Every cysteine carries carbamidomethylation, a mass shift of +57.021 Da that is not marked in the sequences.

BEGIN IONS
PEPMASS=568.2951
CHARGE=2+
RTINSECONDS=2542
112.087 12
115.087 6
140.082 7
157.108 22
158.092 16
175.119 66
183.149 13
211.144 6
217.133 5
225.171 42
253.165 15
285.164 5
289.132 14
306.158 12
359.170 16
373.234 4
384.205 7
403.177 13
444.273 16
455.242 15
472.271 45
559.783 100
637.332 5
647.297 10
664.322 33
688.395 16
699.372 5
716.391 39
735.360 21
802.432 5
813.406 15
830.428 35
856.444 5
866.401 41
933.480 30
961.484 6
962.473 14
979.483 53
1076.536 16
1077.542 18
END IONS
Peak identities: 175.119 -> y1 +R, 306.158 -> y2 +M, 664.322 -> y5 +PFN, 735.360 -> y6 +A, 866.401 -> y7 +M, 979.483 -> y8 +L, 472.271 -> b4, 285.164 -> b5²⁺ +P, 716.391 -> b6 +F, 830.428 -> b7 +N, 961.484 -> b8 +M, 157.108 -> y1-H2O, 158.092 -> y1-NH3, 289.132 -> y2-NH3, 403.177 -> y3-NH3, 647.297 -> y5-NH3, 253.165 -> b2-NH3, 384.205 -> b3-NH3, 455.242 -> b4-NH3, 699.372 -> b6-NH3, 813.406 -> b7-NH3, 373.234 -> a3, 444.273 -> a4, 688.395 -> a6, 933.480 -> a8, 559.783 -> parent-NH3²⁺, 359.170 -> internal PFN, 112.087 -> immonium R-NH3
Call: RLMAPFNMR
Reliability: almost certain, 99%
Alternative assignments: none close
Mods: none | Formula: C49H82N16O11S2 | Monoisotopic mass: 1134.5790 Da | Matched intensity: 83% | Organism: Homo sapiens

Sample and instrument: Organism(s): Homo sapiens. Dissociation method: HCD.